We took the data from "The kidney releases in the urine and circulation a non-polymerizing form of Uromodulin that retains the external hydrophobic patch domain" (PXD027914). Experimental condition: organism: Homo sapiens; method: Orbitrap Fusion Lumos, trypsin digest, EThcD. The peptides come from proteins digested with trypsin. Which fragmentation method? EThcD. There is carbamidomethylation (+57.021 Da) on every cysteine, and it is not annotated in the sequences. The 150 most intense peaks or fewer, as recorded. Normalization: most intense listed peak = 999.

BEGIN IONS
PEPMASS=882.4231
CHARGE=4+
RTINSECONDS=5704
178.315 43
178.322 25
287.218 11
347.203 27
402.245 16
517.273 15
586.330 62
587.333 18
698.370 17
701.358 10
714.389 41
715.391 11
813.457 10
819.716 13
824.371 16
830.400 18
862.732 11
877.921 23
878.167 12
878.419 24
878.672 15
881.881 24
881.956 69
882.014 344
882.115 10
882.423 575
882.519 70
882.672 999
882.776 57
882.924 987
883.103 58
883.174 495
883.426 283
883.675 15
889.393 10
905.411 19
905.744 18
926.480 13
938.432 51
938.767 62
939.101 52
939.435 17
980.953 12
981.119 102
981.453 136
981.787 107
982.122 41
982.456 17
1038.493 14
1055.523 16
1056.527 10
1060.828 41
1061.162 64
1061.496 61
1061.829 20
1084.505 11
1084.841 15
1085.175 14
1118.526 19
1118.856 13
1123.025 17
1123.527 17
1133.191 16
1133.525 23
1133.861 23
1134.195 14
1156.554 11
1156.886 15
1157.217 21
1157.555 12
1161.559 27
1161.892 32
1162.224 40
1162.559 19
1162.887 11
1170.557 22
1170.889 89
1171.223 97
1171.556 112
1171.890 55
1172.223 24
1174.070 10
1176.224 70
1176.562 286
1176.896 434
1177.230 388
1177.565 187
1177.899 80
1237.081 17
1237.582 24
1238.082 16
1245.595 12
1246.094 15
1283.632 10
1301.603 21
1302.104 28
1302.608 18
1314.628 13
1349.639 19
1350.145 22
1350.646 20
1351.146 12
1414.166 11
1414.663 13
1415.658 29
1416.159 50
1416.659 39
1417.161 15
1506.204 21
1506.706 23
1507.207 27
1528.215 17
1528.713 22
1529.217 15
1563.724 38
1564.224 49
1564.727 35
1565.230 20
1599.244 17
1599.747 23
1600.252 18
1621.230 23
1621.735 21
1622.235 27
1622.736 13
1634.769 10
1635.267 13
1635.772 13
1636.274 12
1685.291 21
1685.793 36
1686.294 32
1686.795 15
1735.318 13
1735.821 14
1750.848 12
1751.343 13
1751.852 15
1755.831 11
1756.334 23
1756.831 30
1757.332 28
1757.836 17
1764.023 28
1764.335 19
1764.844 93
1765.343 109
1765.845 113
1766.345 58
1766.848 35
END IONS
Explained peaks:
y3 347.203
y6 586.330
y7 714.389
y8 813.457
z7 698.370
z9 926.480
z10 1055.523
z12 1283.632
z25++ 1245.595
z27++ 1349.639
z28++ 1414.166
z30++ 1506.204
z32++ 1621.230
z33+++ 1133.191
b26+++ 905.411
b27+++ 938.432
b28+++ 981.119
b31+++ 1060.828
b32+++ 1084.505
c2 287.218
c3 402.245
c4 517.273
c6 701.358
c7 830.400
c9 1038.493
c15++ 824.371
c18++ 980.953
c22++ 1123.025
c24++ 1237.081
c25++ 1301.603
c27++ 1415.658
c29++ 1528.215
c30++ 1563.724
c31++ 1599.244
c32++ 1634.769
c33++ 1685.291
z10+H 1056.527
precursor-H2O++++ 877.921
precursor-NH3++++ 878.167
precursor++++ 882.423
precursor+++ 1176.224
y6 13C 587.333
y7 13C 715.391
precursor-NH3++++ 13C 878.419
precursor-NH3++++ 13C2 878.672
precursor++++ 13C 882.672
precursor++++ 13C2 882.924
precursor++++ 13C3 883.174
b26+++ 13C 905.744
b27+++ 13C 938.767
b27+++ 13C2 939.101
b27+++ 13C3 939.435
b28+++ 13C 981.453
b28+++ 13C2 981.787
b28+++ 13C3 982.122
b31+++ 13C 1061.162
b31+++ 13C2 1061.496
b31+++ 13C3 1061.829
b32+++ 13C 1084.841
b32+++ 13C2 1085.175
c22++ 13C 1123.527
z33+++ 13C 1133.525
z33+++ 13C2 1133.861
z33+++ 13C3 1134.195
c24++ 13C 1237.582
c24++ 13C2 1238.082
z25++ 13C 1246.094
c25++ 13C 1302.104
c25++ 13C2 1302.608
z27++ 13C 1350.145
z27++ 13C2 1350.646
z27++ 13C3 1351.146
z28++ 13C 1414.663
c27++ 13C 1416.159
c27++ 13C2 1416.659
c27++ 13C3 1417.161
z30++ 13C 1506.706
z30++ 13C2 1507.207
c29++ 13C 1528.713
c29++ 13C2 1529.217
c30++ 13C 1564.224
c30++ 13C2 1564.727
c30++ 13C3 1565.230
c31++ 13C 1599.747
c31++ 13C2 1600.252
z32++ 13C 1621.735
z32++ 13C2 1622.235
z32++ 13C3 1622.736
c32++ 13C 1635.267
c32++ 13C2 1635.772
c32++ 13C3 1636.274
c33++ 13C 1685.793
c33++ 13C2 1686.294
c33++ 13C3 1686.795
Best candidate: LRDDSPEAHSGQSSYEIAAAAAEVEEVQPAAATR (prob. 99%)
Calculated monoisotopic mass: 3525.6608 Da | Precursor mass error: +0.7 ppm | Explained intensity: 59% | Bonds covered: 20 of 33 | Stretches of unproven order: S5-P6, A8-H9, S10-Y15, E16-A18, E23-V24